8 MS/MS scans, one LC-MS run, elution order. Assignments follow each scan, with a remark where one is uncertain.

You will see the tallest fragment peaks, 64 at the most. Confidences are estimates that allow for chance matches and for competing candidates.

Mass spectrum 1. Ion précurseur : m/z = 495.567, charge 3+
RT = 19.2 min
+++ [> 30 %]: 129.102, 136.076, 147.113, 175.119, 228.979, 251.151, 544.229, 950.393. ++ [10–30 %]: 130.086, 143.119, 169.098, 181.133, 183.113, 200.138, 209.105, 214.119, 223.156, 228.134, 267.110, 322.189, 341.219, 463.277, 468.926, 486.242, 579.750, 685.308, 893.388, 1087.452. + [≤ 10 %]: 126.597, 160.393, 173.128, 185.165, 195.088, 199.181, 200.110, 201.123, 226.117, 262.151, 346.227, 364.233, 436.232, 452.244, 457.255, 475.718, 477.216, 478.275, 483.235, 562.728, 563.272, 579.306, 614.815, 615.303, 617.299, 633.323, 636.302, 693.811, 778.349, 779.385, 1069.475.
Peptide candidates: no reliable match

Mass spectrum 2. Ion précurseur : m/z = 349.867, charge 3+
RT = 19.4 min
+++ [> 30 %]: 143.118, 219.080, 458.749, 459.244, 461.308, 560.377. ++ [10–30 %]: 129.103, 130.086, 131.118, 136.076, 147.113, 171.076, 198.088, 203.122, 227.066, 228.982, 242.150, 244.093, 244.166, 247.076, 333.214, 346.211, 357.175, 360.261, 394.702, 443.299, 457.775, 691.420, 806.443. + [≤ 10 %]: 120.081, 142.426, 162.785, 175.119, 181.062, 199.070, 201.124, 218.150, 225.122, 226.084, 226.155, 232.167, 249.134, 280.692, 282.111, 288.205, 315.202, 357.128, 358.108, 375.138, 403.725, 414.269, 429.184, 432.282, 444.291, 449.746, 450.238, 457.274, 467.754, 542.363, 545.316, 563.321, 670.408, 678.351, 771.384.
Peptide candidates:
  LQLM[+15.9949]NTIAK (confidence 0.65)
Ions assigned:
  129.103 y1-H2O+
  130.086 y1-NH3+
  147.113 y1+
  201.124 y2-NH3+
  218.150 y2+
  225.122 b2-NH3+
  242.150 b2+
  403.725 y7++
  414.269 y4-H2O+
  432.282 y4+
  458.749 y8-H2O++
  459.244 y8-NH3++
  467.754 y8++
  806.443 y7+

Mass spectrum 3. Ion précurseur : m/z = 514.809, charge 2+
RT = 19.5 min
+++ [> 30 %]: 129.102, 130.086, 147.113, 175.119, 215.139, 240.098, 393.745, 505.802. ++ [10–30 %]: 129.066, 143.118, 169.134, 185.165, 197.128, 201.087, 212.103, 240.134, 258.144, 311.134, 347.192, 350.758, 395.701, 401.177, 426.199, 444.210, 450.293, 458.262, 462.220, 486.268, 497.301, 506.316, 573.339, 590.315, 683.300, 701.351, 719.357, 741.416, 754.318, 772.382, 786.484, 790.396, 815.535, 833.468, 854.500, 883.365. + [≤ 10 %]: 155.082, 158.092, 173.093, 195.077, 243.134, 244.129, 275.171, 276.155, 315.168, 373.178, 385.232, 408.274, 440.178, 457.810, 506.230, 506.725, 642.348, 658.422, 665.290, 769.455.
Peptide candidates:
  LERILGAEK (confidence 0.65)
Ions assigned:
  129.102 y1-H2O+
  130.086 y1-NH3+
  147.113 y1+
  215.139 a2+
  243.134 b2+
  258.144 y2-H2O+
  276.155 y2+
  347.192 y3+
  385.232 y7-NH3++
  393.745 y7++
  458.262 y8++
  505.802 prec-H2O++
  769.455 y7-NH3+
  786.484 y7+

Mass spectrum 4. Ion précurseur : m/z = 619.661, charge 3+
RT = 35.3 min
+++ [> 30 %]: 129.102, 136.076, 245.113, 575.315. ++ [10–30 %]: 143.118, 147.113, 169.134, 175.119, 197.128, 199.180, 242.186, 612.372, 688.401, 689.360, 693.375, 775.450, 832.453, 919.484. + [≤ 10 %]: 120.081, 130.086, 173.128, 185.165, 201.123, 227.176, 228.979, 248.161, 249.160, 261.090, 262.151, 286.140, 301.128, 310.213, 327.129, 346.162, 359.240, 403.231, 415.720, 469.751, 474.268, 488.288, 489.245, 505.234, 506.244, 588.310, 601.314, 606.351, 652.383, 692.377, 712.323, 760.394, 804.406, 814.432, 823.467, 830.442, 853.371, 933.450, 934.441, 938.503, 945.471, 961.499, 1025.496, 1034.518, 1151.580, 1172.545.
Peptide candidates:
  LLKNEPNDTGSLSELAR (confidence 0.90)
Ions assigned:
  169.134 b3-H2O++
  175.119 y1+
  199.180 a2+
  227.176 b2+
  327.129 internal PND
  359.240 y3+
  488.288 y4+
  575.315 y5+
  688.401 y6+
  832.453 y8+
  1151.580 b11-H2O+

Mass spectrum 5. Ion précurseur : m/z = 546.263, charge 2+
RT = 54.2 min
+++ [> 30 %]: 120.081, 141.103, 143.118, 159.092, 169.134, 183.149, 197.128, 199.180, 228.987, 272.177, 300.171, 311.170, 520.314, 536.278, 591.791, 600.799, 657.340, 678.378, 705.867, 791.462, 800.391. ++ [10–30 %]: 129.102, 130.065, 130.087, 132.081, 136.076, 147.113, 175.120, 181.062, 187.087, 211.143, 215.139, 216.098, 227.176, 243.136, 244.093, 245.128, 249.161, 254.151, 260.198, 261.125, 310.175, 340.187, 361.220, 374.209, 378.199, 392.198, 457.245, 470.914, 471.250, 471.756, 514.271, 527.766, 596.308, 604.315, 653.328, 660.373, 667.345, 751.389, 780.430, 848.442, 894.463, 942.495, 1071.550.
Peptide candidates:
  NEPFFFYK (confidence 0.90)
Ions assigned:
  120.081 immonium F
  129.102 y1-H2O+
  130.087 y1-NH3+
  136.076 immonium Y
  147.113 y1+
  216.098 a2+
  244.093 b2+
  310.175 y2+
  457.245 y3+
  604.315 y4+
  751.389 y5+
  848.442 y6+

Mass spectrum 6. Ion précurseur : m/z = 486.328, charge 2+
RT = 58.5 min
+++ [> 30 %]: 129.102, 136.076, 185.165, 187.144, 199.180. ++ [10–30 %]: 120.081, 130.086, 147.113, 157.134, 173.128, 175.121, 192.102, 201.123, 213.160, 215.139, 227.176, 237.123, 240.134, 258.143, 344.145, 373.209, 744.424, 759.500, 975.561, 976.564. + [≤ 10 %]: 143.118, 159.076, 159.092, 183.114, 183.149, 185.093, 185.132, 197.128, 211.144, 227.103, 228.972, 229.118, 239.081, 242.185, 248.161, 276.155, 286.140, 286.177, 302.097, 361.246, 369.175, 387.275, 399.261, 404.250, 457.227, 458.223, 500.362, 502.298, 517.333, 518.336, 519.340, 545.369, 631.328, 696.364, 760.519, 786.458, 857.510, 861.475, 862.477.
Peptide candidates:
  VLTLALLTK (confidence 0.85)
Ions assigned:
  129.102 y1-H2O+
  130.086 y1-NH3+
  147.113 y1+
  185.165 a2+
  213.160 b2+
  248.161 y2+
  361.246 y3+
  545.369 y5+
  759.500 y7+

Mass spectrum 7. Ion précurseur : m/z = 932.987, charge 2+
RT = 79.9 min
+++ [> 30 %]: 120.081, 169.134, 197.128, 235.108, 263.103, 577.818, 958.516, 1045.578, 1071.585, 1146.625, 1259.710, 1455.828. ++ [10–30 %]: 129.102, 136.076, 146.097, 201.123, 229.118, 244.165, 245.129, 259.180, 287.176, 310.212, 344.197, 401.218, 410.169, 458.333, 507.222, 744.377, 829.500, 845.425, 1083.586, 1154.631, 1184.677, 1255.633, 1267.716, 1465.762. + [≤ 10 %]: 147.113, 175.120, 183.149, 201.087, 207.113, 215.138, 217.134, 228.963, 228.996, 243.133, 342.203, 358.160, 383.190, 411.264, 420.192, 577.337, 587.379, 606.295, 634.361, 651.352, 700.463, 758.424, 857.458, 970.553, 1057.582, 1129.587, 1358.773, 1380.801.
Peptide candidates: not identified

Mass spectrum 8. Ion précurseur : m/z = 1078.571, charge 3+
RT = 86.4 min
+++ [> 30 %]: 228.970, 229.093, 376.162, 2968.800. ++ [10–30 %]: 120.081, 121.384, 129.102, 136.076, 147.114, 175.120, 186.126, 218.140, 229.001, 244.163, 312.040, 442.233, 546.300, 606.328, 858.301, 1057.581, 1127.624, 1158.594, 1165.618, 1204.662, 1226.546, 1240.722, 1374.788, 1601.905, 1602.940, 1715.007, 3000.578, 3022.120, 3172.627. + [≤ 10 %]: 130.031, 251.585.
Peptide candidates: none found

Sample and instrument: Experimental condition: organism: Metallosphaera javensis; material: whole cells; treatment: none (host monoculture). The peptides result from digestion with trypsin. Instrument = Orbitrap Exploris 480; fragmentation = HCD.